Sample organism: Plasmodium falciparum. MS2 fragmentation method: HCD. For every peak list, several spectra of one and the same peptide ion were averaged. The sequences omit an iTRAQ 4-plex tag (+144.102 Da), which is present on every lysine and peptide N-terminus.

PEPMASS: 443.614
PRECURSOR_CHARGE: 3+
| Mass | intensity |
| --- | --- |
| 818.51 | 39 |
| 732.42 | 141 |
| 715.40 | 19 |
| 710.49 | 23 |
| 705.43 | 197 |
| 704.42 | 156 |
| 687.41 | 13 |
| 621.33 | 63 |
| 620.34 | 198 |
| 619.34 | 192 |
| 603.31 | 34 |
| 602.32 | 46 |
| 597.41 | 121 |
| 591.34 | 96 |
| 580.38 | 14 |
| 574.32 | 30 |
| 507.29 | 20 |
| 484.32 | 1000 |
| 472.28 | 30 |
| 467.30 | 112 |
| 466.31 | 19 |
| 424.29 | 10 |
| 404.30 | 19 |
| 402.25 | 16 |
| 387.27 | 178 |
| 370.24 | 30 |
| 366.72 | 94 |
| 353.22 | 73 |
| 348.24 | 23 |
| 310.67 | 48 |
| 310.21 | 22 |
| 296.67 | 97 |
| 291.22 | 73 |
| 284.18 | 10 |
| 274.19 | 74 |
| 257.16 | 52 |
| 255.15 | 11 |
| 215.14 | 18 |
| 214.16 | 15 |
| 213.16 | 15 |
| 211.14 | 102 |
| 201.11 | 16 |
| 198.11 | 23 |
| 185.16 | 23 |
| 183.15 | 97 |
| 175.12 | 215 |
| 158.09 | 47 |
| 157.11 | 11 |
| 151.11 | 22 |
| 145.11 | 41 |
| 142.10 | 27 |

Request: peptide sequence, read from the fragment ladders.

The neutral mass calculated from the precursor m/z 443.614 and charge 3+ is 1327.820 Da.

y ladder as read from the C-terminus, with water plus a proton (19.018) as the base:
y1 175.12: +156.10 = R
y2 274.19: +99.07 = V
y3 387.27: +113.08 = L/I
y4 484.32: +97.05 = P
y5 597.41: +113.09 = L/I
y6 710.49: +113.08 = L/I
Delta mass, final y ion to intact peptide (MH+): 618.34 = residues not identified by this step

b ladder, starting at 1.007 for a proton, read from the N-terminus:
b 472.28: +471.27 = residues not identified by this step
b 619.34: +147.06 = F
b 732.42: +113.08 = L/I

These singly charged ions give only part of the sequence: <gap 471.27>FLLPLVR. Leu and Ile weigh the same, so both are written L.

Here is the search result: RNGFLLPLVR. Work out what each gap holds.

[iTRAQ4plex]-RNG weighs 471.268, for the gap of 471.27.
Total: 1327.821 Da calculated, 1327.820 Da from the precursor.

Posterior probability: 0.99
Explained peaks: intact tag (145.11), b1^2 (151.11), y1-18 (157.11), y1-17 (158.09), y1 (175.12), LP-28 internal (183.15), LV-28 internal (185.16), LP internal (211.14), LV internal (213.16), y2-17 (257.16), y2 (274.19), PLV internal (310.21), b5^2 (366.72), y3-17 (370.24), y3 (387.27), y4-18 (466.31), y4-17 (467.30), b3 (472.28), y4 (484.32), y5-17 (580.38), a4 (591.34), y5 (597.41), b4-17 (602.32), b4 (619.34), a5 (704.42), y6 (710.49), b5-17 (715.40), b5 (732.42)